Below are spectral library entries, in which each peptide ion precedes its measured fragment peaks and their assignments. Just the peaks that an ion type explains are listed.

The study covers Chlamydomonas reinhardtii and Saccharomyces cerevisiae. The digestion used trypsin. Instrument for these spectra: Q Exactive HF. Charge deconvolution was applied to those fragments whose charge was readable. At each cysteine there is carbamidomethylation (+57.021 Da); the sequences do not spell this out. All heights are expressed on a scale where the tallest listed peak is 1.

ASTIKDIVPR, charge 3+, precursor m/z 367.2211
[84.081, 0.266] <immonium K-NH3>
[86.097, 1.000] <immonium L/I>
[131.081, 0.170] <a2>
[158.091, 0.047] <y1-NH3>
[159.077, 0.131] <b2>
[175.119, 0.385] <y1>
[186.123, 0.051] <y3^2+>
[242.114, 0.038] <b3-H2O>
[242.149, 0.092] <b5-H2O^2+>
[255.145, 0.091] <y2-NH3>
[272.172, 0.568] <y2>
[371.243, 0.117] <y3>
[484.324, 0.170] <y4>
[599.351, 0.403] <y5>
[616.318, 0.086] <b6>
[727.443, 0.321] <y6>
[840.516, 0.054] <y7>
[941.573, 0.043] <y8>
[1028.603, 0.059] <y9>
ID confidence: 99%

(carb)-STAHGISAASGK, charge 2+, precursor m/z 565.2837
[84.081, 0.261] <immonium K-NH3>
[86.097, 0.544] <immonium L/I>
[101.108, 0.041] <immonium K>
[110.072, 0.533] <immonium H>
[129.102, 0.577] <y1-H2O>
[130.086, 0.246] <y1-NH3>
[147.113, 0.464] <y1>
[173.128, 0.048] <int. IS-CO>
[181.109, 0.040] <int. AH-CO>
[186.123, 0.109] <y2-H2O>
[201.124, 0.082] <int. IS>
[204.135, 0.281] <y2>
[209.103, 0.063] <int. AH>
[214.082, 0.303] <b2-H2O>
[230.114, 0.039] <int. SAA>
[232.092, 0.083] <b2>
[240.134, 0.040] <int. GIS-H2O>
[258.145, 0.121] <int. GIS>
[285.120, 0.141] <b3-H2O>
[291.167, 0.286] <y3>
[303.130, 0.048] <b3>
[362.204, 0.086] <y4>
[412.194, 0.070] <a4>
[433.242, 0.053] <y5>
[440.188, 0.131] <b4>
[497.208, 0.134] <b5>
[520.271, 0.206] <y6>
[610.293, 0.056] <b6>
[633.358, 0.085] <y7>
[690.378, 0.662] <y8>
[697.327, 0.078] <b7>
[750.349, 0.078] <b8-H2O>
[827.438, 1.000] <y9>
[839.406, 0.069] <b9>
[898.470, 0.195] <y10>
[999.517, 0.094] <y11>
ID confidence: 85%